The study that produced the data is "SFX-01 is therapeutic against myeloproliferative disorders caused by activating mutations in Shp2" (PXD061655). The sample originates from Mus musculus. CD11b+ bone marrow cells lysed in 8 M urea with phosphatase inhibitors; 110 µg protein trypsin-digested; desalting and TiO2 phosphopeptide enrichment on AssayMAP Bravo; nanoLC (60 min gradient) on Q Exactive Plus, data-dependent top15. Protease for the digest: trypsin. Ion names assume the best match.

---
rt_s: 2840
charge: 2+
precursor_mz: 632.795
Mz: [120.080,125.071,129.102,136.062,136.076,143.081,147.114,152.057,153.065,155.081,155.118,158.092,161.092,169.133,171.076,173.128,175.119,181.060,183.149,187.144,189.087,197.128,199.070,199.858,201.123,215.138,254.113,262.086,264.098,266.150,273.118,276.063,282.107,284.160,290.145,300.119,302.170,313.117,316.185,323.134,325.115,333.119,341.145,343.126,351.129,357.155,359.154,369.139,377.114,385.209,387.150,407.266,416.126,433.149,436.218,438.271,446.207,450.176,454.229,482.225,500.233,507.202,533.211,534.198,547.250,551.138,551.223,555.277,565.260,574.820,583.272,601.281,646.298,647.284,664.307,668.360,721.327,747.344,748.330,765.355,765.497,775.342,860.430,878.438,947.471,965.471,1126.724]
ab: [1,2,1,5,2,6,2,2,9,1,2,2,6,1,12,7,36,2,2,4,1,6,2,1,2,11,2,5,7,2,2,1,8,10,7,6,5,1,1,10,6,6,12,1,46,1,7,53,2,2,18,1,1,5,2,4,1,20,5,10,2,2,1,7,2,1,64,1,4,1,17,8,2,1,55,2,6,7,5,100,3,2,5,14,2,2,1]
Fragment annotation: y(1) (175.119), y(2) (290.145), y(3) (450.176), y(4) (551.223), y(5) (664.307), y(6) (765.355), y(7) (878.438), y(8) (965.471), b(2) (199.070), b(3) (300.119), b(4) (387.150), b(5) (500.233), b(6) (601.281), y(1)-NH3 (158.092), y(2)-NH3 (273.118), y(3)-NH3 (433.149), y(4)-H2O (533.211), y(4)-NH3 (534.198), y(5)-H2O (646.298), y(5)-NH3 (647.284), y(6)-H2O (747.344), y(6)-NH3 (748.330), y(7)-H2O (860.430), b(2)-H2O (181.060), b(3)-H2O (282.107), b(4)-H2O (369.139), b(5)-H2O (482.225), b(6)-H2O (583.272), a(2) (171.076), a(4) (359.154), ST-CO internal (161.092), SL-CO internal (173.128), LT-CO internal (187.144), ST internal (189.087), LT-H2O internal (197.128), SL internal (201.123), LT internal (215.138), TC(cam) internal (262.086), C(cam)D internal (276.063), TSL-H2O internal (284.160), TSL internal (302.170), TLT internal (316.185), TC(cam)D internal (377.114)
Sequence: (pyro)-QSTSLTLTC(cam)DR, probability 99%
Modified residues: cyclisation to pyroglutamate on the N-terminus and carbamidomethylation on C9 | Explained intensity: 76% | Bonds covered: 9 of 10 | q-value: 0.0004 | Source protein: Neutrophilic granule protein (Ngp, O08692) | Position in protein: 107-117 | Organism: Mus musculus | Precursor neutral mass: 1263.575 Da